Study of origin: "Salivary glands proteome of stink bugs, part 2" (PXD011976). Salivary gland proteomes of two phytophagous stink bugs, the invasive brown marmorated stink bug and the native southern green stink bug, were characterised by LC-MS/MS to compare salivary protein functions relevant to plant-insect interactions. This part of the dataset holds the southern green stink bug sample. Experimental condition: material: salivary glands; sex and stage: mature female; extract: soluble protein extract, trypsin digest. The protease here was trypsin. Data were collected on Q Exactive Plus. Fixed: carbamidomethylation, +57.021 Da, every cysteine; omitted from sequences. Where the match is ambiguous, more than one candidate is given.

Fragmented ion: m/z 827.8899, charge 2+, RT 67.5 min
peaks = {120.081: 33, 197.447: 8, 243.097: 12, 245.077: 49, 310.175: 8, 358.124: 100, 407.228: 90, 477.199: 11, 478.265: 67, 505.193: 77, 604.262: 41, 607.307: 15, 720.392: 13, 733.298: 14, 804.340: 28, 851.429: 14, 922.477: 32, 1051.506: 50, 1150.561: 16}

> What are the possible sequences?
[+42.0106]-AEDFVEAMLEAPYK (0.99)

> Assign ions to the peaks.
120.081 Imm-F; 243.097 b2; 245.077 int. ED; 310.175 y2; 358.124 b3; 407.228 y3; 477.199 a4; 478.265 y4; 505.193 b4; 604.262 b5; 607.307 y5; 720.392 y6; 733.298 b6; 804.340 b7; 851.429 y7; 922.477 y8; 1051.506 y9

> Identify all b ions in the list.
b2, b3, b4, b5, b6 and b7.